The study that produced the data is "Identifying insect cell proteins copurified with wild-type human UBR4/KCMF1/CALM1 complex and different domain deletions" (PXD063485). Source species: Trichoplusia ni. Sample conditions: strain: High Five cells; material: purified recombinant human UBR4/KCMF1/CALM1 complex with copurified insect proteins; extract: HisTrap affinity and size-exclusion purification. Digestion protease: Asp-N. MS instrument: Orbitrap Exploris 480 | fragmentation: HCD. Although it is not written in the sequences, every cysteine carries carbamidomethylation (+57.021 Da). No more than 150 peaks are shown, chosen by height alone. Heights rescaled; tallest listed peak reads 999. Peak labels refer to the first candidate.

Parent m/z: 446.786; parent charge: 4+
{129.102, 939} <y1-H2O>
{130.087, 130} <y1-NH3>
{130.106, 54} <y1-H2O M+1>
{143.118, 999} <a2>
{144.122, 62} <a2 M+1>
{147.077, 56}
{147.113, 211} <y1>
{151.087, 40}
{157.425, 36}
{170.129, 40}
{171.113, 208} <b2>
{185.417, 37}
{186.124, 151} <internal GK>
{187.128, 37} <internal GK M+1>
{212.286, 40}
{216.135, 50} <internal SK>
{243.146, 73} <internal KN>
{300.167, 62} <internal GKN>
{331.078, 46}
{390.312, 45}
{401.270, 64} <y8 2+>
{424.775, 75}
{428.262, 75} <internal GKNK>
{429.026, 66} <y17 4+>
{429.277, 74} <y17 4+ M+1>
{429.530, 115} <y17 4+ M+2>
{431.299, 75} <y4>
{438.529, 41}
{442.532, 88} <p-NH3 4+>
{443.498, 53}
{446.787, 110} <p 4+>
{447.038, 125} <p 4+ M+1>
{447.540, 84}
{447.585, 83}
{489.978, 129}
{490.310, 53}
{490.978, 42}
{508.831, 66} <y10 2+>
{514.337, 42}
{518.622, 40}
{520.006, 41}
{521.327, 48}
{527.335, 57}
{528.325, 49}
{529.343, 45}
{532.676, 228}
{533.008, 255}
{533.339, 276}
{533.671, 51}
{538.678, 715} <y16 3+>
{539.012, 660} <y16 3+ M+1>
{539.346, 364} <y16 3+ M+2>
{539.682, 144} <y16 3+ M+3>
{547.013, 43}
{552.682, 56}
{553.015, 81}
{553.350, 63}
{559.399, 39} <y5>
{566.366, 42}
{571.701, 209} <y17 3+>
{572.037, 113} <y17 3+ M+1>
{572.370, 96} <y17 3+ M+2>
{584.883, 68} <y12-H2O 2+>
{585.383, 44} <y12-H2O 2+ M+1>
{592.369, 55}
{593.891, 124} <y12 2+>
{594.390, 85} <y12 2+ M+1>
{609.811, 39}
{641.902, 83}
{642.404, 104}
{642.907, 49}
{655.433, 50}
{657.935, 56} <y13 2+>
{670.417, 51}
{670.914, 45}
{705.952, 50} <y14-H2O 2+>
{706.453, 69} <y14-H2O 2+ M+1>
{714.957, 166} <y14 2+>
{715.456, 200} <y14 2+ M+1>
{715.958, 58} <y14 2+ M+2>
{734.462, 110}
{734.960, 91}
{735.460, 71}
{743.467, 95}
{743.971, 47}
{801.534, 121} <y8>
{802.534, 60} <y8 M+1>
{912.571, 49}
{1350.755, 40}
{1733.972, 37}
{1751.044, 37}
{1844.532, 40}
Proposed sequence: AVGKNKGLSKGGKKGVKK (firm, 99%)
Mods: none
Molecular formula: C78H146N26O21
Bonds covered: 10 of 17
Protein match: Small ribosomal subunit protein eS1 (LOC113498677, A0A7E5W2S7)
Taxon: Trichoplusia ni
Measured neutral mass: 1783.115 Da
Termini: one end was not made by the enzyme
Residues the ladder does not order: G3-K4, G7-L8, S9-K10, G11-K13, G15-K17